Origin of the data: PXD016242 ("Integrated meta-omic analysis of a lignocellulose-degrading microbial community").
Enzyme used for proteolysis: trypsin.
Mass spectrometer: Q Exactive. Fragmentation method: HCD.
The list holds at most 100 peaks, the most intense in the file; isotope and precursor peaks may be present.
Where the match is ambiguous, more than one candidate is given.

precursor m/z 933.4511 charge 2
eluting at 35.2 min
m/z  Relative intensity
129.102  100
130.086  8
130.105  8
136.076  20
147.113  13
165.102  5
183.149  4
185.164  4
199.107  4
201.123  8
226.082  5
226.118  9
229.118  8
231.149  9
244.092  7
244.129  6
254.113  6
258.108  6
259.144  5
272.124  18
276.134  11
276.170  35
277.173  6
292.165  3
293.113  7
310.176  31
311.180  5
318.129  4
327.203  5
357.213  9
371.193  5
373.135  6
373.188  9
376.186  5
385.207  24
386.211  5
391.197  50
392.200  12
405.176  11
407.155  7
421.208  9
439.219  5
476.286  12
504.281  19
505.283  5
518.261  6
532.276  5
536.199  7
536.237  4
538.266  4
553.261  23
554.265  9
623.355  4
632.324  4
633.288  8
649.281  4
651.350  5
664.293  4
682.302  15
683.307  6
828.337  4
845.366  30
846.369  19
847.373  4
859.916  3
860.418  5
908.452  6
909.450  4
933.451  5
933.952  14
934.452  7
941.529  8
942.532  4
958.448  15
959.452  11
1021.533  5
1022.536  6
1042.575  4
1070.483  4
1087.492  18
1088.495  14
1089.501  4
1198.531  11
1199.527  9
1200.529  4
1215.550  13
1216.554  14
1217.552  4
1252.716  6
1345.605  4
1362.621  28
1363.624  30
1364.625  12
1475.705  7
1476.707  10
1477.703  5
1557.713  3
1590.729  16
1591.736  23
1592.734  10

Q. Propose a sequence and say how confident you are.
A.
1) FKDIFQEIYENEYK (very high, 99%)

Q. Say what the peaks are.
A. y1 = 147.113, y2 = 310.176, y3 = 439.219, y4 = 553.261, y5 = 682.302, y6 = 845.366, y7 = 958.448, y8 = 1087.492, y9 = 1215.550, y10 = 1362.621, y11 = 1475.705, y12 = 1590.729, y13 2+ = 859.916, b2 = 276.170, b3 = 391.197, b4 = 504.281, b5 = 651.350, b7 = 908.452, b8 = 1021.533, y1-H2O = 129.102, y1-NH3 = 130.086, y2-H2O = 292.165, y3-H2O = 421.208, y4-NH3 = 536.237, y5-H2O = 664.293, y6-NH3 = 828.337, y9-NH3 = 1198.531, b2-NH3 = 259.144, b3-H2O = 373.188, a4 = 476.286, a5 = 623.355, precursor 2+ = 933.451, internal DI-CO = 201.123, internal EN-H2O = 226.082, internal DI = 229.118, internal EN = 244.092, internal KD = 244.129, internal QE = 258.108, internal FQ = 276.134, internal YE = 293.113, internal KDI = 357.213, internal QEI = 371.193, internal ENE = 373.135, internal DIF = 376.186, internal FQE = 405.176, internal YEN = 407.155, internal IFQE = 518.261, internal YENE = 536.199, imm Y = 136.076, y1-H2O M+1 = 130.105, b2 M+1 = 277.173, y2 M+1 = 311.180, b3 M+1 = 392.200, b4 M+1 = 505.283, y4 M+1 = 554.265, y5 M+1 = 683.307, y6 M+1 = 846.369, y6 M+2 = 847.373, y13 2+ M+1 = 860.418, b7 M+1 = 909.450, y7 M+1 = 959.452, b8 M+1 = 1022.536, y8 M+1 = 1088.495, y8 M+2 = 1089.501, y9-NH3 M+1 = 1199.527, y9-NH3 M+2 = 1200.529, y9 M+1 = 1216.554, y9 M+2 = 1217.552, y10 M+1 = 1363.624, y10 M+2 = 1364.625, y11 M+1 = 1476.707, y11 M+2 = 1477.703, y12 M+1 = 1591.736, y12 M+2 = 1592.734

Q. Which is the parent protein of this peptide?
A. Isocitrate dehydrogenase [NADP] (Cthe_0285, A3DC45, Acetivibrio thermocellus), residues 221 to 234; number of other genes with the same peptide: 1.